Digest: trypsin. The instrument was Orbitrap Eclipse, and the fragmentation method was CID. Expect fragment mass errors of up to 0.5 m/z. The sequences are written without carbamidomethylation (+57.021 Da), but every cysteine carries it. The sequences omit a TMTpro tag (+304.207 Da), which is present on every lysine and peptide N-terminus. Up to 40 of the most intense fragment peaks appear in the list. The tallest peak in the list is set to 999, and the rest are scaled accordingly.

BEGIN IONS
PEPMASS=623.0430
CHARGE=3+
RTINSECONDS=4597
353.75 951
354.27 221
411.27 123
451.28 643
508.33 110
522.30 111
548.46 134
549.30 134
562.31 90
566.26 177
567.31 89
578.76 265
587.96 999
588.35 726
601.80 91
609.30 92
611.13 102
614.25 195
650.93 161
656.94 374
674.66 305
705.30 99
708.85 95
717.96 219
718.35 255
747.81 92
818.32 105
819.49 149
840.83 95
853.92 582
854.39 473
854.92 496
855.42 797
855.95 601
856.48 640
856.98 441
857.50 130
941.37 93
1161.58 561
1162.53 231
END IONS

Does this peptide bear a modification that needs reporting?
The answer is no.

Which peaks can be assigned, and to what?
* 451.28 = y1 +K
* 353.75 = y3(2+) +VR
* 411.27 = y4(2+) +D
* 705.30 = b4
* 818.32 = b5 +I
* 1161.58 = b8 +VED

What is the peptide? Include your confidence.
ELSAIVEDVRK (secure)

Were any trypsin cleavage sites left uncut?
The missed-cleavage count is 1, with no cut after R10.

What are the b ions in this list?
b4, b5 and b8.